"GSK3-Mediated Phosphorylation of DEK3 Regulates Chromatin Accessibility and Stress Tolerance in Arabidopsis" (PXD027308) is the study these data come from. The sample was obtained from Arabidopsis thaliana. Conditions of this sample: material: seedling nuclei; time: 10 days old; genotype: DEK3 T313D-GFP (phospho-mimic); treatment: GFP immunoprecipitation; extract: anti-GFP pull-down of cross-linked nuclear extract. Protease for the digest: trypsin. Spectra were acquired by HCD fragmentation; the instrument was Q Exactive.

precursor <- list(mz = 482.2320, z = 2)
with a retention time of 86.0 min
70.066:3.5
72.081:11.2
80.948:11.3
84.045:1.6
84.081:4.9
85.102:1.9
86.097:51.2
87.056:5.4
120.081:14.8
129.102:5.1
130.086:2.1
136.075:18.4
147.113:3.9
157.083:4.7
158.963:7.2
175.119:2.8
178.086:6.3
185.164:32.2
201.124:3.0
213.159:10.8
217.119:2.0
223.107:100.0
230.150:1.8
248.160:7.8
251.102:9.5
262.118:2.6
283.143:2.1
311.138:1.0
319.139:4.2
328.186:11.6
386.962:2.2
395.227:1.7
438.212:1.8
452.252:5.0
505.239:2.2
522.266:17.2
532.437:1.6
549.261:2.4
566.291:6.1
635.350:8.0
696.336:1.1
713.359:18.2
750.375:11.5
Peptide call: SYFNGFTK
Probability correct: 99%
PTMs: none | Formula: C46H62N10O13 | Calculated monoisotopic mass: 962.4498 Da | Mass error: -0.3 ppm | Bonds covered: 6 of 7 | Measured neutral mass: 962.449 Da
Labelled peaks: {"imm(K-NH3)": 84.08, "imm(N)": 87.06, "imm(F)": 120.08, "y1-H2O": 129.10, "y1-NH3": 130.09, "imm(Y)": 136.08, "y1": 147.11, "a2": 223.11, "y2-H2O": 230.15, "y2": 248.16, "b2": 251.10, "internal-FN": 262.12, "internal-YF-CO": 283.14, "internal-YF": 311.14, "internal-FNG": 319.14, "y3": 395.23, "y4": 452.25, "y5-NH3": 549.26, "y5": 566.29, "y6-NH3": 696.34, "y6": 713.36}